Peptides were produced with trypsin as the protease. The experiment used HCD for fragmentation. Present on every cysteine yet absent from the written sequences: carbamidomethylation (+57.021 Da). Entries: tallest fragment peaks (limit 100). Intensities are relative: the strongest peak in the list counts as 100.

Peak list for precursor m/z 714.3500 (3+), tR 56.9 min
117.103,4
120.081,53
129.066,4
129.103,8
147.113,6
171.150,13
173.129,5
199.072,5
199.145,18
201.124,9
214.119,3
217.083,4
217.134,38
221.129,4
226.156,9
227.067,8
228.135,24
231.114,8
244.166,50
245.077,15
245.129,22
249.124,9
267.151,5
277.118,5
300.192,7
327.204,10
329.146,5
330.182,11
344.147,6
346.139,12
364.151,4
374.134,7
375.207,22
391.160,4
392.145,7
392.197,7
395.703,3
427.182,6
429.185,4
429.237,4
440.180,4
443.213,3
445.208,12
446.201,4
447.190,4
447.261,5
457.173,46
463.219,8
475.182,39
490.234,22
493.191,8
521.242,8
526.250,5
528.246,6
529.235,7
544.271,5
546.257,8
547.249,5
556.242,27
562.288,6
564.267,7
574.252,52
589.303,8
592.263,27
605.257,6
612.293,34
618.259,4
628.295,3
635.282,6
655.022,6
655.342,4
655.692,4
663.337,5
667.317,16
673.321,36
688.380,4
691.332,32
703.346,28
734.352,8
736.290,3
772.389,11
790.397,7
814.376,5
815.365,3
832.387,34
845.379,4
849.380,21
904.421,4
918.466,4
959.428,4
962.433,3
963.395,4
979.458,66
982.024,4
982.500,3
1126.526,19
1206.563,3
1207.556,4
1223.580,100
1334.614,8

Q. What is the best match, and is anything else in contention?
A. EDFTVVVQPFFENVDMPK - 99%

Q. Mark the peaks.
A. 147.113 -> y1 +K, 244.166 -> y2 +P, 375.207 -> y3 +M, 490.234 -> y4 +D, 589.303 -> y5 +V, 703.346 -> y6 +N, 832.387 -> y7 +E, 979.458 -> y8 +F, 1126.526 -> y9 +F, 1223.580 -> y10 +P, 612.293 -> y10^2+, 245.077 -> b2 +ED, 392.145 -> b3 +F, 493.191 -> b4 +T, 592.263 -> b5 +V, 691.332 -> b6 +V, 790.397 -> b7 +V, 918.466 -> b8 +Q, 129.103 -> y1-H2O, 226.156 -> y2-H2O, 814.376 -> y7-H2O, 815.365 -> y7-NH3, 962.433 -> y8-NH3, 1206.563 -> y10-NH3, 1334.614 -> y11-NH3, 667.317 -> y11-H2O^2+, 227.067 -> b2-H2O, 374.134 -> b3-H2O, 475.182 -> b4-H2O, 574.252 -> b5-H2O, 673.321 -> b6-H2O, 772.389 -> b7-H2O, 217.083 -> a2, 364.151 -> a3, 564.267 -> a5, 663.337 -> a6, 171.150 -> VV-CO internal, 173.129 -> TV-CO internal, 199.145 -> VV internal, 201.124 -> TV internal, 214.119 -> NV internal, 217.134 -> PF-CO internal, 221.129 -> FT-CO internal, 228.135 -> VQ internal, 231.114 -> FT-H2O internal, 245.129 -> PF internal, 249.124 -> FT internal, 277.118 -> FE internal, 300.192 -> TVV internal, 327.204 -> VVQ internal, 329.146 -> NVD internal, 391.160 -> FEN internal, 392.197 -> PFF internal, 447.261 -> FTVV internal, 463.219 -> DFTV internal, 521.242 -> PFFE internal, 635.282 -> PFFEN internal, 734.352 -> PFFENV internal, 120.081 -> F immonium, 1207.556 -> y10-NH3 iso1

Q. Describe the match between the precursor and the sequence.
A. theoretical_mz=714.3468; error=+4.4 ppm.